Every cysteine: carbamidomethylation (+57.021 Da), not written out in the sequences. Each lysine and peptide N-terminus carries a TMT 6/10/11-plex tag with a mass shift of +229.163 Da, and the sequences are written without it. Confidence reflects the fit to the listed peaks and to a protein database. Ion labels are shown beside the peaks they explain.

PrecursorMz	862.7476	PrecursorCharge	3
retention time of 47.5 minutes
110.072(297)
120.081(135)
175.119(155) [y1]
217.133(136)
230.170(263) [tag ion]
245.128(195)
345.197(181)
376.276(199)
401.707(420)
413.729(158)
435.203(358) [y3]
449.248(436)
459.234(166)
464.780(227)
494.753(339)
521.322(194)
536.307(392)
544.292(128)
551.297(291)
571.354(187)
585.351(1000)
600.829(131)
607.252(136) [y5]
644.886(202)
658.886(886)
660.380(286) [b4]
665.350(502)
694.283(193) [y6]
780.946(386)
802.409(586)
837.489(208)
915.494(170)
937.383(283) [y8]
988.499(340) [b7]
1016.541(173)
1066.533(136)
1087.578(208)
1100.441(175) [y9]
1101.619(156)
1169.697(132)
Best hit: LTESPCALVASQYGWSGN(deam)MER (90%)
PTMs: deamidation on N18 | Elemental formula: C108[13C]4H173N28[15N]O37S2 | Calculated monoisotopic mass: 2585.2093 Da | Matched intensity: 20% | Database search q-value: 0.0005 | Protein's organism: Rattus norvegicus | Neutral mass: 2585.221 Da

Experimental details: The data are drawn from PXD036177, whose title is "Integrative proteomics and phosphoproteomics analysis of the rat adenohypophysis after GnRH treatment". Material from Rattus norvegicus was analysed. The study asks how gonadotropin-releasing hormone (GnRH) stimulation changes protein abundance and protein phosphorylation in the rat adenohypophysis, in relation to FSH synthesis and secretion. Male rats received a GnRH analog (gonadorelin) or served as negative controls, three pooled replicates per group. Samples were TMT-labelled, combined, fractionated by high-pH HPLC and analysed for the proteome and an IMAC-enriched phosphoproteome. Conditions of this sample: material: adenohypophysis; multiplexed conditions: negative control and GnRH (gonadorelin) treated. Enzyme used for proteolysis: trypsin. Run on Q Exactive HF, fragmented with HCD.